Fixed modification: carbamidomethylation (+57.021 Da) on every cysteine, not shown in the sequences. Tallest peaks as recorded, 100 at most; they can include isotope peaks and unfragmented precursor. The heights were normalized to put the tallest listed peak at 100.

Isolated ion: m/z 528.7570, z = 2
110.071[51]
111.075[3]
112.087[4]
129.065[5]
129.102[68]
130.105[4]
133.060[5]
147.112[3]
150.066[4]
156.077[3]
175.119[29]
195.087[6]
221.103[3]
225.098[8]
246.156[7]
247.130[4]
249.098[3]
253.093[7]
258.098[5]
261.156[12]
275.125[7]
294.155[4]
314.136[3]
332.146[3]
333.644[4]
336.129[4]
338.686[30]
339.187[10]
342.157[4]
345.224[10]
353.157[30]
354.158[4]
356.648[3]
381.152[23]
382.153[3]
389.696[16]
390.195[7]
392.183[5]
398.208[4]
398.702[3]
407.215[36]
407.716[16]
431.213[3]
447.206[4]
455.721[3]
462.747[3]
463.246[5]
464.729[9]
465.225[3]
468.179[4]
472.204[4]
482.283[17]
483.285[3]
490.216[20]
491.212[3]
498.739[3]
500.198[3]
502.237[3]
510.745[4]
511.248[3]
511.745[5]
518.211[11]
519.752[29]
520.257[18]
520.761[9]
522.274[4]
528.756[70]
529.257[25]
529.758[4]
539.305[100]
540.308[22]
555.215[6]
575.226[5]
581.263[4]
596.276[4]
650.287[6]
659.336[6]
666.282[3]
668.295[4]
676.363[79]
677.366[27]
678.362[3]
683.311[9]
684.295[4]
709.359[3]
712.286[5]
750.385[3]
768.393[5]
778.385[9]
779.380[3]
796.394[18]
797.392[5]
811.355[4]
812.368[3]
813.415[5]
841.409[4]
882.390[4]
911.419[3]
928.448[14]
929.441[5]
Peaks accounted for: 175.119 (y1 +R), 246.156 (y2 +A), 345.224 (y3 +V), 482.283 (y4 +H), 539.305 (y5 +G), 676.363 (y6 +H), 338.686 (y6 2+), 813.415 (y7 +H), 407.215 (y7 2+), 928.448 (y8 +D), 464.729 (y8 2+), 129.065 (b2 +GA), 381.152 (b4 +DH), 518.211 (b5 +H), 575.226 (b6 +G), 712.286 (b7 +H), 356.648 (b7 2+), 811.355 (b8 +V), 882.390 (b9 +A), 522.274 (y5-NH3), 659.336 (y6-NH3), 796.394 (y7-NH3), 398.702 (y7-NH3 2+), 911.419 (y8-NH3), 455.721 (y8-H2O 2+), 500.198 (b5-H2O), 353.157 (a4), 490.216 (a5), 684.295 (a7), 519.752 (prec-H2O 2+), 528.756 (prec 2+), 195.087 (internal HG), 225.098 (internal DH-CO), 247.130 (internal HH-CO), 253.093 (internal DH), 275.125 (internal HH), 294.155 (internal GHV), 332.146 (internal HHG), 431.213 (internal HGHV), 110.071 (imm H), 112.087 (imm R-NH3), 111.075 (imm H iso1), 339.187 (y6 2+ iso1), 354.158 (a4 iso1), 382.153 (b4 iso1), 407.716 (y7 2+ iso1), 483.285 (y4 iso1), 520.257 (prec-H2O 2+ iso1), 520.761 (prec-H2O 2+ iso2), 529.257 (prec 2+ iso1), 529.758 (prec 2+ iso2), 540.308 (y5 iso1), 677.366 (y6 iso1), 797.392 (y7-NH3 iso1)
Candidates:
#1 GADHHGHVAR (99%)
Modified residues: none | Molecular formula: C43H65N19O13 | Precursor error: -1.4 ppm | Bond coverage: 8 of 9 | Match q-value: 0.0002 | Organism: Dehalobacter restrictus | Cleavage: one end was not made by the enzyme

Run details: Proteins were subjected to digestion with trypsin. Mass spectrometer: Orbitrap Exploris 480. Fragmentation method: HCD.